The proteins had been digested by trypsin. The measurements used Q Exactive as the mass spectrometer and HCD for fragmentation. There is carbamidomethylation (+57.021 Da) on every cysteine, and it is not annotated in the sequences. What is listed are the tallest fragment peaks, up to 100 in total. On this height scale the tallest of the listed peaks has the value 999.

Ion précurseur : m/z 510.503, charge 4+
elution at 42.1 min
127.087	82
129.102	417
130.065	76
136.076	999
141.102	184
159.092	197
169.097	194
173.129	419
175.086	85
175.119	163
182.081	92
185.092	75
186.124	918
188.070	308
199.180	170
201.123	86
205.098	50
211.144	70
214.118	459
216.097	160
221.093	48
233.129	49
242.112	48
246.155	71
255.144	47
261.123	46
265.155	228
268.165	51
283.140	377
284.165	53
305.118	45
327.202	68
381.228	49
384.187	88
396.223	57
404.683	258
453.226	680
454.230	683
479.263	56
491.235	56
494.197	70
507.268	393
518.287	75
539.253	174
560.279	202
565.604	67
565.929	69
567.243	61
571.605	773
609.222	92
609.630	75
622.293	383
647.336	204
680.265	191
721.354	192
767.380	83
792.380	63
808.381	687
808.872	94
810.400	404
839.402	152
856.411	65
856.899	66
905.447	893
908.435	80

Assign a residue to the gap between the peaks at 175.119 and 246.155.
A residue mass of 71.037, that of alanine (A), matches the observed gap of 71.036.

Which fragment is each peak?
175.12 = y1, 185.09 = int(PS), 186.12 = a2, 211.14 = int(LP), 214.12 = b2, 242.11 = int(PGS), 246.16 = y2, 268.17 = int(LPG), 327.20 = b3, 453.23 = y8²⁺, 491.24 = y13³⁺, 494.20 = int(PGSHD), 507.27 = y4, 539.25 = y15³⁺, 571.61 = y16³⁺, 609.22 = int(PGSHDD), 622.29 = y5, 721.35 = y6, 856.90 = y16²⁺, 905.45 = y8

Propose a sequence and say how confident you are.
NVLPGSHDDAKPSVDFNAR (confident)

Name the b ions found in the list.
b2 and b3.

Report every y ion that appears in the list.
y1, y2, y4, y5, y6, y8, y13, y15 and y16.

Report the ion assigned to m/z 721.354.
The peak at m/z 721.354 is y6: the last 6 residues (VDFNAR), charge 1+.

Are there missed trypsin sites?
There are none.